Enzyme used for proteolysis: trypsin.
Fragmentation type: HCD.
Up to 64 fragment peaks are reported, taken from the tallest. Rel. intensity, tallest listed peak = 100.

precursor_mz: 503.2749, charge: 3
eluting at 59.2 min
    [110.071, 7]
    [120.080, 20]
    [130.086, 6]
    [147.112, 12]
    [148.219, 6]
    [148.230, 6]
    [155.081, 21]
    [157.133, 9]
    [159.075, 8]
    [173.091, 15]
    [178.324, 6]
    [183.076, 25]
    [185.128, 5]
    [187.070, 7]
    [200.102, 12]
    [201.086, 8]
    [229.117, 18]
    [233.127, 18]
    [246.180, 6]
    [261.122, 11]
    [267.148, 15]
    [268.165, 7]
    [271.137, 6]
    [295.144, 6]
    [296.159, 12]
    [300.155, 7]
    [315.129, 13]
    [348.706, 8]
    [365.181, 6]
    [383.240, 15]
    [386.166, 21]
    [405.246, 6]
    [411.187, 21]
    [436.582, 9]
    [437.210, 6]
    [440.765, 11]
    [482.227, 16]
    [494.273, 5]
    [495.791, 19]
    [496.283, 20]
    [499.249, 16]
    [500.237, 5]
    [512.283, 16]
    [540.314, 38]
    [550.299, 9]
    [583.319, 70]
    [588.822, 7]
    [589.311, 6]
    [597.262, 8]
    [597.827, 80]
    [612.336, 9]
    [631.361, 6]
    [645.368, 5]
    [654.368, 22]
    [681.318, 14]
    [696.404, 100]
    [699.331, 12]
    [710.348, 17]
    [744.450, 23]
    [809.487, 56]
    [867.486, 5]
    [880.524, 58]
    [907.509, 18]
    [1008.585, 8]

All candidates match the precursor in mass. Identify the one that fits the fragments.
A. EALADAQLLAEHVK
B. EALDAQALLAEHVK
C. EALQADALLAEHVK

Selected: B, EALDAQALLAEHVK.

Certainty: 99%
Peaks accounted for: Imm-H 110.071, y1-NH3+ 130.086, y1+ 147.112, int. AL-CO 157.133, int. DA-CO 159.075, a2+ 173.091, b2-H2O+ 183.076, int. AL 185.128, int. DA 187.070, int. AQ 200.102, b2+ 201.086, int. LD 229.117, y2+ 246.180, b3-H2O+ 296.159, int. ALD 300.155, int. DAQ 315.129, y6++ 348.706, y3+ 383.240, int. DAQA 386.166, y7++ 405.246, b4-H2O+ 411.187, y12+++ 436.582, int. AEHV 437.210, y8++ 440.765, b5-H2O+ 482.227, y4-H2O+ 494.273, y9-H2O++ 495.791, y9-NH3++ 496.283, b5+ 500.237, y4+ 512.283, y10++ 540.314, y5+ 583.319, y11-H2O++ 588.822, y11-NH3++ 589.311, y11++ 597.827, y12-H2O++ 645.368, y12++ 654.368, b7-H2O+ 681.318, y6+ 696.404, b7+ 699.331, y7+ 809.487, y8+ 880.524, y9+ 1008.585